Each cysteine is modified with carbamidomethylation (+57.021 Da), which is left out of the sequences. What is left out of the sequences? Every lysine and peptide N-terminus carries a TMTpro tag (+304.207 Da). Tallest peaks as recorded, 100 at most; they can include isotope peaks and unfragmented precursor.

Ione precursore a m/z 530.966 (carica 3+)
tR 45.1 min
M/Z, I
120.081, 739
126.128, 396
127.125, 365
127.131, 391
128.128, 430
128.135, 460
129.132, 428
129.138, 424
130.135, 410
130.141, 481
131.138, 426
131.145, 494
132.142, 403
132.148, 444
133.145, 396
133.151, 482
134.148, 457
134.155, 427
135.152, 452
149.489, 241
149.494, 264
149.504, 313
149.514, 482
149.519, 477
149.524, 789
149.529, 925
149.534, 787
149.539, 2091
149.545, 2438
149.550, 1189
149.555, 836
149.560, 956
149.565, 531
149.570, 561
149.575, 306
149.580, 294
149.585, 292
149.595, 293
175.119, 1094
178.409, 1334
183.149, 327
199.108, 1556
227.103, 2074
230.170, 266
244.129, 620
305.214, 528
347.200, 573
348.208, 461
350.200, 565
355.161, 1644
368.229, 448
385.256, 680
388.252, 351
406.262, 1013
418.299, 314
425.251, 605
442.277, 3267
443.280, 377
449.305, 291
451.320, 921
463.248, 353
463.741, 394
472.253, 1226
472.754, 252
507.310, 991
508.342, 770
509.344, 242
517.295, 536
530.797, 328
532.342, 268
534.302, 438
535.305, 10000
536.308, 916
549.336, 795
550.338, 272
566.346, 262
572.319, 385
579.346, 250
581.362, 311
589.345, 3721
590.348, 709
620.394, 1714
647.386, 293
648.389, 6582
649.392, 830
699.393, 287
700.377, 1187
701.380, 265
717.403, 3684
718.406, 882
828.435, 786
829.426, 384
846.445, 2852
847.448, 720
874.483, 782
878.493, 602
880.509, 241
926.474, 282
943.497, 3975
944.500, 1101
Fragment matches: 175.119 -> y1; 385.256 -> y3; 442.277 -> y4; 589.345 -> y5; 717.403 -> y6; 846.445 -> y7; 943.497 -> y8; 472.253 -> y8 2+; 406.262 -> b1; 535.305 -> b2; 648.389 -> b3; 874.483 -> b5; 368.229 -> y3-NH3; 425.251 -> y4-NH3; 572.319 -> y5-NH3; 700.377 -> y6-NH3; 828.435 -> y7-H2O; 829.426 -> y7-NH3; 926.474 -> y8-NH3; 463.248 -> y8-H2O 2+; 463.741 -> y8-NH3 2+; 517.295 -> b2-H2O; 507.310 -> a2; 620.394 -> a3; 199.108 -> PE-CO internal; 227.103 -> PE internal; 355.161 -> PEQ internal; 120.081 -> Imm-F; 305.214 -> whole tag; 126.128 -> reporter; 127.125 -> reporter; 127.131 -> reporter; 128.128 -> reporter; 128.135 -> reporter; 129.132 -> reporter; 129.138 -> reporter; 130.135 -> reporter; 130.141 -> reporter; 131.138 -> reporter; 131.145 -> reporter; 132.142 -> reporter; 132.148 -> reporter; 133.145 -> reporter; 133.151 -> reporter; 134.148 -> reporter; 134.155 -> reporter; 135.152 -> reporter; 443.280 -> y4 13C; 472.754 -> y8 2+ 13C; 536.308 -> b2 13C; 590.348 -> y5 13C; 649.392 -> b3 13C; 701.380 -> y6-NH3 13C; 718.406 -> y6 13C; 847.448 -> y7 13C; 944.500 -> y8 13C
Peptide call: TEIPEQFGPIR, 99%
Chemical formula: C66[13C]7H116N16[15N]2O21
Calculated mass: 1589.8738 Da
Matched intensity: 73%
Bonds covered: 9 of 10
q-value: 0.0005
Protein match: Echinoderm microtubule-associated protein-like 1 (EML1, O00423)
Position in protein: 497-507
Residues the ladder does not order: P9-I10

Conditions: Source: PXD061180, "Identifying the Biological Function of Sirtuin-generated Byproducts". Organism: Homo sapiens. Conditions of this sample: strain: HCT116; material: cell lysate; extract: soluble fraction after 48-58 °C heat gradient; multiplexed treatments: water control, O-acetyl-ADP-ribose, ADP-ribose, nicotinamide, NAD, AMP (1 mM each). Digestion: trypsin. Precursors were fragmented using HCD; instrument: Orbitrap Fusion Lumos.